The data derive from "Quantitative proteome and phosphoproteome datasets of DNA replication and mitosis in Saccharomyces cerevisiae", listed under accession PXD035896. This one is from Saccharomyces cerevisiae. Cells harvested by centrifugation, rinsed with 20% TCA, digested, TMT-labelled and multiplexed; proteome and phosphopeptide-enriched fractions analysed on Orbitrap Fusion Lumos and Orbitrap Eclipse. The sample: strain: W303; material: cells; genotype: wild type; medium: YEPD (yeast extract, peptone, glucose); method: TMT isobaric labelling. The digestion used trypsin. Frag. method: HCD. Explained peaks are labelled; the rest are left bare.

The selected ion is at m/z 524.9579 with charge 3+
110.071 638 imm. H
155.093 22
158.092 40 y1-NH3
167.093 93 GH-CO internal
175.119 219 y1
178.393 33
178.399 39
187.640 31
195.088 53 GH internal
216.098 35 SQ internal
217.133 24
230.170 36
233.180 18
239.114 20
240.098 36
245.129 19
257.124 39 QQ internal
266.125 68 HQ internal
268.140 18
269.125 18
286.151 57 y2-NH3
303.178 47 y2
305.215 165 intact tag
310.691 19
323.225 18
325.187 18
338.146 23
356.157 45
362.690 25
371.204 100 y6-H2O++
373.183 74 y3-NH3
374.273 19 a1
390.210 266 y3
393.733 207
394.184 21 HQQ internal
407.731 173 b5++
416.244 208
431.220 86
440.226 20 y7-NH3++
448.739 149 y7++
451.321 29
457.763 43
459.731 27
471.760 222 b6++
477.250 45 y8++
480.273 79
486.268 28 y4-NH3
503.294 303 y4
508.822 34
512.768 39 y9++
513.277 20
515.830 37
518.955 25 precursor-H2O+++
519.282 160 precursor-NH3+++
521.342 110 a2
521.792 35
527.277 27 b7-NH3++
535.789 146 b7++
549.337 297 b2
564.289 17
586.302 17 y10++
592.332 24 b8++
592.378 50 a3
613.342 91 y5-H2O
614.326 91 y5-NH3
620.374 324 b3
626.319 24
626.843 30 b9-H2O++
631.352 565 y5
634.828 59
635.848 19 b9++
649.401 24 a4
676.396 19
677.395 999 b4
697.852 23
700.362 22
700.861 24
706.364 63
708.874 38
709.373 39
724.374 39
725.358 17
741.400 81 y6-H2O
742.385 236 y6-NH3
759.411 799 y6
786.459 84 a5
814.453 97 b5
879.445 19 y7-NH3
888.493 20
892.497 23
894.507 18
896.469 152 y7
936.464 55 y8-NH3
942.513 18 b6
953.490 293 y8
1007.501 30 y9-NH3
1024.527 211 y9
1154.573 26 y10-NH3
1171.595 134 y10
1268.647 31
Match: (tmtpro)-PFAGHQQISQR
Assignment confidence: 0.99
Other candidates: none
Modifications: a TMTpro tag on the N-terminus; Precursor mass error: +1.6 ppm; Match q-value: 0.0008; Order not fixed by the main ion series: none